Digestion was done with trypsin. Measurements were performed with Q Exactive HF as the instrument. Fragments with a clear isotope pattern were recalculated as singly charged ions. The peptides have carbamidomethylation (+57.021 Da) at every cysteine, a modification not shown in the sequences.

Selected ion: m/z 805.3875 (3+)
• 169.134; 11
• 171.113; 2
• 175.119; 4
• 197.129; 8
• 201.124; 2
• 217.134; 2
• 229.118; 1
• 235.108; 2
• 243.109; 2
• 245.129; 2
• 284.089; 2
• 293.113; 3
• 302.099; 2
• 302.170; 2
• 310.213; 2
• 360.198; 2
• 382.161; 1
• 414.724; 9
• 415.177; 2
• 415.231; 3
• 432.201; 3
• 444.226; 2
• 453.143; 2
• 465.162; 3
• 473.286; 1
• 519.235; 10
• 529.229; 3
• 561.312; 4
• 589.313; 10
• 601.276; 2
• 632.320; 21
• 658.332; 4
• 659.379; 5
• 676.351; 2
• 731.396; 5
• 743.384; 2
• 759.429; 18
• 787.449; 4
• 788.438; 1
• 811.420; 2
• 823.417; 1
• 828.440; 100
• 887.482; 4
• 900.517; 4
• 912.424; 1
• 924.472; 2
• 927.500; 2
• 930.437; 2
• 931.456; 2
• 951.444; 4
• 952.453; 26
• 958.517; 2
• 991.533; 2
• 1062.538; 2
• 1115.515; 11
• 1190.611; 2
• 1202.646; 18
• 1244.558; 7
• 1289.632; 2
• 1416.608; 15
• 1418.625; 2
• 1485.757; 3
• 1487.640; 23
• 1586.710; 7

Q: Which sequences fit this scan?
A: (-17.03)-QHLGGISFEYEGDAVPVLSPCR [99%]

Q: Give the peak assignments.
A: internal VP-28 169.134, internal LG 171.113, y1 175.119, internal VP 197.129, internal IS 201.124, internal SF 235.108, internal EGD-18 284.089, internal EY 293.113, internal EGD 302.099, internal PVL 310.213, y7^2 414.724, y3-17 415.177, y3 432.201, internal YEGD 465.162, y4 519.235, a6 561.312, b6 589.313, y5 632.320, b7-18 658.332, y7-17 811.420, b8 823.417, y7 828.440, y8 927.500, b9 952.453, b10 1115.515, b11 1244.558, b13 1416.608, b14 1487.640, b15 1586.710

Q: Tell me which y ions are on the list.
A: y1, y3, y4, y5, y7 and y8.